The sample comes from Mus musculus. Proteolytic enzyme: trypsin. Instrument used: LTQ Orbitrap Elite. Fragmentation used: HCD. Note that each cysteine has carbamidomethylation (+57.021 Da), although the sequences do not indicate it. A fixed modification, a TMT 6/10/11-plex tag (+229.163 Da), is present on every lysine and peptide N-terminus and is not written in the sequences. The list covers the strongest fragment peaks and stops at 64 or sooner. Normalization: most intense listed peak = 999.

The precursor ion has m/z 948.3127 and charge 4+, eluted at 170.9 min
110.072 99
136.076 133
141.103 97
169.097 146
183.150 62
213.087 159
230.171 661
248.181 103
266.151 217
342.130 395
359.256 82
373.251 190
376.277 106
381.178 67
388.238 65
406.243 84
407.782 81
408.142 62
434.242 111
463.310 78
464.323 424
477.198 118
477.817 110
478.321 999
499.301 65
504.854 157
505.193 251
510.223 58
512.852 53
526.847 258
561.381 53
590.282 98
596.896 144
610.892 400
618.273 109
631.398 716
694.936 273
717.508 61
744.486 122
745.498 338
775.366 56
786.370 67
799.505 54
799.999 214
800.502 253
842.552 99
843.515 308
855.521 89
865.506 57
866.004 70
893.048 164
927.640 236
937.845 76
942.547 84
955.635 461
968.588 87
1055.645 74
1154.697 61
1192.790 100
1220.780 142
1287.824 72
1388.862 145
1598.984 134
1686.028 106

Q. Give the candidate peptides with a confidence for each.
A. ASKPLPPAPAPDEYLVSPITGEKIPASK
Reliability: very strong, 99%

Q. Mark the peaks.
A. 136.076 imm(Y) | 141.103 internal PA-CO | 169.097 internal PA | 213.087 internal PD | 230.171 intact tag | 266.151 internal PPA | 342.130 internal PDE | 373.251 b_3++ | 376.277 y_1 | 381.178 internal PAPD | 388.238 b_2 | 408.142 internal DEY | 434.242 internal PPAPA | 463.310 y_2 | 478.321 b_5++ | 505.193 internal PDEY | 510.223 internal PAPDE | 526.847 b_6++ | 610.892 b_8++ | 618.273 internal PDEYL | 631.398 y_4 | 694.936 b_10++ | 717.508 a_3 | 744.486 y_5 | 745.498 b_3 | 799.999 y_11++ | 800.502 y_11++ isotope | 842.552 b_4 | 843.515 y_12++ | 855.521 internal PITGEK | 865.506 b_13++ | 866.004 b_13++ isotope | 893.048 y_13++ | 927.640 a_5 | 955.635 b_5 | 1192.790 a_8 | 1220.780 b_8 | 1388.862 b_10 | 1598.984 y_11 | 1686.028 y_12

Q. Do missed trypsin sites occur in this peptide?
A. 1 (after K23).

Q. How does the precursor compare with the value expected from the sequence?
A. The theoretical value, m/z 948.3099, yields a relative error of +3.0 ppm.